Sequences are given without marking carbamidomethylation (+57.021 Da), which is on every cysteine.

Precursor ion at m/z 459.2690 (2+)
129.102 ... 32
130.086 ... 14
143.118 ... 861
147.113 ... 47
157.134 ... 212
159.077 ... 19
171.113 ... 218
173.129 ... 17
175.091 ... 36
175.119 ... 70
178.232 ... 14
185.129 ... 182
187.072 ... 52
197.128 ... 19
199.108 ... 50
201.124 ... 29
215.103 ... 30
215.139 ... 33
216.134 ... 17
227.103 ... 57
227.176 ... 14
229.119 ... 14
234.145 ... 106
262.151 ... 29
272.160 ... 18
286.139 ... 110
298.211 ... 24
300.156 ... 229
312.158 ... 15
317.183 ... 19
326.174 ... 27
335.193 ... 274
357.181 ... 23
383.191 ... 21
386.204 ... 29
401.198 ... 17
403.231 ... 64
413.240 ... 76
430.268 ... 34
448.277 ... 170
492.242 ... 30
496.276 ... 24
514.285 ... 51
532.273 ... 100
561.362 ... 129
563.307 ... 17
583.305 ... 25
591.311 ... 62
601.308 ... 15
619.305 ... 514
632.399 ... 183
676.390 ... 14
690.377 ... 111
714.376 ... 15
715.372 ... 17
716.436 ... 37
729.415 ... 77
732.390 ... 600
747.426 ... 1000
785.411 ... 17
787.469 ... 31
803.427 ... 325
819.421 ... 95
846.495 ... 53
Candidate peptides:
1) AVDALLTSK (99%)
Molecular formula: C40H72N10O14; Calculated mass: 916.5229 Da; Matched intensity: 62%; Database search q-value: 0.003; Measured neutral mass: 916.523 Da
Peak annotations: y1-H2O 129.102; y1-NH3 130.086; a2 143.118; y1 147.113; internal AL-CO 157.134; internal DA-CO 159.077; b2 171.113; internal AL 185.129; internal DA 187.072; internal LT-H2O 197.128; internal VD 215.103; internal LT 215.139; y2-H2O 216.134; internal LL 227.176; y2 234.145; b3 286.139; internal ALL 298.211; internal DAL 300.156; y3-H2O 317.183; y3 335.193; b4 357.181; internal DALL 413.240; y4-H2O 430.268; y4 448.277; y5 561.362; y6 632.399; y7-H2O 729.415; y7 747.426; y8 846.495

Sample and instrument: The study covers Spodoptera frugiperda and Trichoplusia ni. Experimental condition: strain: High Five; material: cells; extract: tryptic peptides, high pH reversed-phase prefractionated; method: MaxQuant Andromeda peak list, HCD FTMS. For digestion, trypsin was used. Fragment peaks have been charge-reduced to 1+ wherever their charge could be determined.